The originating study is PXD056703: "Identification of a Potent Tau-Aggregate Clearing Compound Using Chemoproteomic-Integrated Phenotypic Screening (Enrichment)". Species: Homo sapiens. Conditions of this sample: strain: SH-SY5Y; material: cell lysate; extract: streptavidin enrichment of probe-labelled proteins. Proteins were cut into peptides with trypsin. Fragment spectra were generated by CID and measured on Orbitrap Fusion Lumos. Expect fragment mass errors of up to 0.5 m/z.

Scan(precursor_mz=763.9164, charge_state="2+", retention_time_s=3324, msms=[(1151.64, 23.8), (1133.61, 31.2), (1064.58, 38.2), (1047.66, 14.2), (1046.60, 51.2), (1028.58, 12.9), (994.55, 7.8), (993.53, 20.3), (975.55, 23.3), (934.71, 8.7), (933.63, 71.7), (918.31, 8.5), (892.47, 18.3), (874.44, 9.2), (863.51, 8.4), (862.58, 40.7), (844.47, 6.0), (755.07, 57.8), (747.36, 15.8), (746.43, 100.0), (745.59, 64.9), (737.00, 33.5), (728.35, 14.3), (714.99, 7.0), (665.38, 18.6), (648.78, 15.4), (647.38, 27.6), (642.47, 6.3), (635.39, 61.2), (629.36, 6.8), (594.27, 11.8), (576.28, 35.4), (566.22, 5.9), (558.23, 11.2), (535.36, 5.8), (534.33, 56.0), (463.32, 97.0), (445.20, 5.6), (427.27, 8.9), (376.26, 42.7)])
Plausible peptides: {"TEYTVAVQTASK[+229.1629]": "confident"}
Modifications: a TMT 6/10/11-plex tag on K12
Elemental formula: C64[13C]4H112N15[15N]O23
Calculated monoisotopic mass: 1525.8191 Da
Mass error: -0.5 ppm
Intensity explained: 77%
Bond coverage: 8 of 11
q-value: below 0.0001
Taxon: Homo sapiens
Precursor neutral mass: 1525.818 Da
Assigned peaks: 376.26 -> y_1, 463.32 -> y_2, 534.33 -> y_3, 635.39 -> y_4, 862.58 -> y_6, 933.63 -> y_7, 1133.61 -> y_9, 648.78 -> y_10++, 594.27 -> b_5, 665.38 -> b_6, 892.47 -> b_8, 993.53 -> b_9, 1064.58 -> b_10, 1151.64 -> b_11, 445.20 -> y_2-H2O, 844.47 -> y_6-H2O, 576.28 -> b_5-H2O, 647.38 -> b_6-H2O, 874.44 -> b_8-H2O, 975.55 -> b_9-H2O, 566.22 -> a_5, 746.43 -> b_7-H2O or y_5-NH3, 755.07 -> precursor-H2O++, 535.36 -> y_3 isotope, 863.51 -> y_6 isotope, 934.71 -> y_7 isotope, 994.55 -> b_9 isotope